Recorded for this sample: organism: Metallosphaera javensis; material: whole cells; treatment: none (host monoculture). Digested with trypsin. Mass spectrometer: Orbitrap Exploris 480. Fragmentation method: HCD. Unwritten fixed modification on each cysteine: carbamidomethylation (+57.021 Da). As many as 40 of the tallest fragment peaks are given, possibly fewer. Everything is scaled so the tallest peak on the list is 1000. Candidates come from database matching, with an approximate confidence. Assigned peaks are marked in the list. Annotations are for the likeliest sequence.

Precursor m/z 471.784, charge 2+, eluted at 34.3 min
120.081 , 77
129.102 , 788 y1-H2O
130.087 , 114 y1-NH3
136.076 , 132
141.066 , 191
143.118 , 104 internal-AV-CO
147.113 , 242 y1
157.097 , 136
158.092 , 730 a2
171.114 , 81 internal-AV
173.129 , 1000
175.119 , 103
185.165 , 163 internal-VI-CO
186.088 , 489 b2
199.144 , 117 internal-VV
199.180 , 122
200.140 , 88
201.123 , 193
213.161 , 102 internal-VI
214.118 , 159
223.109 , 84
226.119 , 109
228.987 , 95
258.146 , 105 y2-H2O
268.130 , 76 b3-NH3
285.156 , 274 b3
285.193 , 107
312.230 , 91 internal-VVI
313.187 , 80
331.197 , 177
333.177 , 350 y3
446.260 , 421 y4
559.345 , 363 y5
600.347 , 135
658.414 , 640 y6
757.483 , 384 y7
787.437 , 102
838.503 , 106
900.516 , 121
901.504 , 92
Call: NAVVILGEK
How sure: almost certain, 99%
Cleavages seen: 6 of 8
Order taken from the database: N1-A2, G7-E8